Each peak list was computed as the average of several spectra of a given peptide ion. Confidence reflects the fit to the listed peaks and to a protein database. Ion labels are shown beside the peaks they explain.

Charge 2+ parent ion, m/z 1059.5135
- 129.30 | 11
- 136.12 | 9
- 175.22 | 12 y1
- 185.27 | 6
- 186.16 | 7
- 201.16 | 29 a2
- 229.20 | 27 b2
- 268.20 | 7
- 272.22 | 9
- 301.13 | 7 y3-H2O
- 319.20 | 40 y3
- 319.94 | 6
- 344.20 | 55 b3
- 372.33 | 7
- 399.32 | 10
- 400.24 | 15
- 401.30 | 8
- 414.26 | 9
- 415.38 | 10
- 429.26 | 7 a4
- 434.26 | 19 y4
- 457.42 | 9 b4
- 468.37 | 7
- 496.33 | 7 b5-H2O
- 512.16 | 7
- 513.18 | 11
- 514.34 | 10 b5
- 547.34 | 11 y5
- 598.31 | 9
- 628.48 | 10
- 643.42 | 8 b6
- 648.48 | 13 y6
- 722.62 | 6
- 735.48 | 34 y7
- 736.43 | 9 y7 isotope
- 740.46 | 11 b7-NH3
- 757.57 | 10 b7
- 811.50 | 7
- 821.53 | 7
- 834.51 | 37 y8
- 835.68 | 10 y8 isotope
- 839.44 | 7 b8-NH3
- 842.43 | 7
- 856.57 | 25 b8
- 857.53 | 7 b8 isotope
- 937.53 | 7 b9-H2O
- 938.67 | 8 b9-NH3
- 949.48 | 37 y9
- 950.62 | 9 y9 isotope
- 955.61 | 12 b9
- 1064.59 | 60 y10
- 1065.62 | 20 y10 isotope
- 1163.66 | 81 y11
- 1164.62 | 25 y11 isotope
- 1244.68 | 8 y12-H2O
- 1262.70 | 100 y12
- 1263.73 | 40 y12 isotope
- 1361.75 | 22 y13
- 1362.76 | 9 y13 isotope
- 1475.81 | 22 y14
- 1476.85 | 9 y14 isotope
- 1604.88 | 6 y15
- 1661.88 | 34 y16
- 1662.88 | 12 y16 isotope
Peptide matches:
1. DLDIGENVVVDDVSTLDSGR (prob. 99%)
Mods: none | Intensity explained: 83% | Backbone bonds with an ion: 17 of 19

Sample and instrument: Source species: Zea mays. Fragmentation was done with HCD. MS2 resolution: low (0.5 m/z tolerance).